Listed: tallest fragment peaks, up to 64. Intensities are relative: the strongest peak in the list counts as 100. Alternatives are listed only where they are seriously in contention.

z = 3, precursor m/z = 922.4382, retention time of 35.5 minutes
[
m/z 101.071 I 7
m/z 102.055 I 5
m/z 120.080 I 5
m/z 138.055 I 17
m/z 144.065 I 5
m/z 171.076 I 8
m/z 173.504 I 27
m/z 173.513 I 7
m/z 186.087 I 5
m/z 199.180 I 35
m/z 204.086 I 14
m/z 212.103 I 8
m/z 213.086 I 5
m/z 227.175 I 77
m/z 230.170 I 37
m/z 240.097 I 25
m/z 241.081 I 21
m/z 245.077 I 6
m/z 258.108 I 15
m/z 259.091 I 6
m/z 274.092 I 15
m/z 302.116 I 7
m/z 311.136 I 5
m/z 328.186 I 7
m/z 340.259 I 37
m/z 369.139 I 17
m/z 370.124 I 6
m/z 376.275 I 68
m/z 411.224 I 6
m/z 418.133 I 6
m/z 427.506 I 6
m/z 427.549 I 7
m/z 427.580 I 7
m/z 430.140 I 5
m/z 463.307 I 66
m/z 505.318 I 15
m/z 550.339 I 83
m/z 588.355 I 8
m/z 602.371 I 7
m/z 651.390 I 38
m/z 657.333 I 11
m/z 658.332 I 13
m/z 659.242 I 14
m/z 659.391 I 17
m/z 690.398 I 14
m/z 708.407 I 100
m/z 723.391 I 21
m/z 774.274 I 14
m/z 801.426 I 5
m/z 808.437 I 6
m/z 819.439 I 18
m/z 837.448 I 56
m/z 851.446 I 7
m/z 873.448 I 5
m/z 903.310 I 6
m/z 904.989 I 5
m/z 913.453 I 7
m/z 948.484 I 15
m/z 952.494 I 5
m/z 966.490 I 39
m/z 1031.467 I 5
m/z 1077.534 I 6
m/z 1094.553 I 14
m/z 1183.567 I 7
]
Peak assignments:
* 708.407 = y5
* 550.339 = y3
* 227.175 = b2
* 376.275 = y1
* 463.307 = y2
* 837.448 = y6
* 966.490 = y7
* 651.390 = y4
* 230.170 = cleaved tag
* 340.259 = b3
* 199.180 = a2
* 240.097 = int. EQ-H2O
* 241.081 = int. EE-H2O
* 819.439 = y6-H2O
* 258.108 = int. EQ
* 948.484 = y7-H2O
* 690.398 = y5-H2O
* 1094.553 = y8
* 171.076 = int. P(ox)G
* 101.071 = immonium Q
* 302.116 = int. P(ox)GM
* 328.186 = int. LVD
* 1077.534 = y8-NH3
* 259.091 = int. EE
* 245.077 = int. DE
* 186.087 = int. NA
* 102.055 = immonium E
Candidates:
- ILLVDSP(ox)GMGNADDEQQEEGTSSK(tmt) | likely
- ILLVDSPGM(ox)GNADDEQQEEGTSSK(tmt) | unlikely
Precursor neutral mass: 2764.293 Da

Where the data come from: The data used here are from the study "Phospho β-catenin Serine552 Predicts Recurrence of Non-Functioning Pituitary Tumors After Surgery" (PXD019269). Material from Homo sapiens was analysed. Sample details: material: pituitary tumour tissue; clinical group: non-functioning pituitary tumour; extract: TiO2 phosphopeptide enrichment; tmt channels: non-invasive/non-recurrent (126), invasive (127, 129), recurrent (130); fraction: bRPLC fraction 10. The protease here was trypsin. Mass spectrometer: LTQ Orbitrap. Fragmentation method: HCD.